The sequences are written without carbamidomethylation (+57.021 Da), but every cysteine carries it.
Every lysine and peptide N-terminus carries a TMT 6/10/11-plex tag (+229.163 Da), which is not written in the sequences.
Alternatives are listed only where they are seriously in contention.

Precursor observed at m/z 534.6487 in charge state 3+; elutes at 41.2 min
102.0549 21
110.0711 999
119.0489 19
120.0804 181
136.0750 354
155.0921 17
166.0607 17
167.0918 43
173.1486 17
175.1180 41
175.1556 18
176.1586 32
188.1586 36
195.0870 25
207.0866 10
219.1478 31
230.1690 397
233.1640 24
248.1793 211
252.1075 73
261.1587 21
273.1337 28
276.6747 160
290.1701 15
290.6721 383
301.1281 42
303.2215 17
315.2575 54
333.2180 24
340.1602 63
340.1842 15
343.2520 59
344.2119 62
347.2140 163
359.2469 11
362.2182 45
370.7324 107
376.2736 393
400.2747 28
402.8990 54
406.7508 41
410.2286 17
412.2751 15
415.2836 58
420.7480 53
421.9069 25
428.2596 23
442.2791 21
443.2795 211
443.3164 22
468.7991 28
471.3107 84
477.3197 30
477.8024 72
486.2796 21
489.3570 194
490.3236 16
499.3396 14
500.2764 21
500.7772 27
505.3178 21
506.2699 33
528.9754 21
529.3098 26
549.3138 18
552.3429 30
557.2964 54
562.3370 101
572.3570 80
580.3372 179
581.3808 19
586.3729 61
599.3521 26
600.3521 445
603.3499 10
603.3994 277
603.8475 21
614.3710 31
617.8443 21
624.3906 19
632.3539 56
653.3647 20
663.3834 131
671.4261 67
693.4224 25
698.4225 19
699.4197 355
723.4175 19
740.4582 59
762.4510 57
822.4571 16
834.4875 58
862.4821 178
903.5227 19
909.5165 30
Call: NVHLFVTGEK
Conf.: confident
Close rivals: none
Mods: only the fixed ones
Molecular formula: C68[13C]8H122N16[15N]2O19
Precursor mass error: -6.2 ppm
Cleavages seen: 9 of 9
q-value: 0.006
Protein match: U3 small nucleolar RNA-associated protein 25 homolog (Utp25, Q8BTT6)
Residues: 763-772
Species: Mus musculus
Measured neutral mass: 1600.924 Da
What each peak is:
102.0549 imm E
110.0711 imm H
120.0804 imm F
230.1690 tag ion
290.6721 b3 2+
344.2119 b1
347.2140 b4 2+
359.2469 y1-NH3
376.2736 y1
415.2836 a2
420.7480 b5 2+
443.2795 b2
505.3178 y2
528.9754 precursor-NH3 3+
529.3098 precursor-NH3 3+ iso1
549.3138 b8 2+
552.3429 a3
562.3370 y3
580.3372 b3
663.3834 y4
693.4224 b4
762.4510 y5
909.5165 y6
Probable co-eluting peptide: IGAEVYHNLK (3+), giving b2 400.2747, b3 471.3107, y2 489.3570, b4 600.3521, y3 603.3994, b5 699.4197, y4 740.4582, b6 862.4821, y5 903.5227

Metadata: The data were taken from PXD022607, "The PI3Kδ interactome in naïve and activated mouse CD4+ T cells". The sample was taken from Mus musculus. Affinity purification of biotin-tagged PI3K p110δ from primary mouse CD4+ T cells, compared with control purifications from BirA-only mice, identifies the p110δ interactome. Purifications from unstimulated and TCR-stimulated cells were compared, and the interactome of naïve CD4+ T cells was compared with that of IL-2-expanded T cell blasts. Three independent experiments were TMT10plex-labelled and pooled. Digested with trypsin. The instrument was Q Exactive Plus, and the fragmentation method was HCD.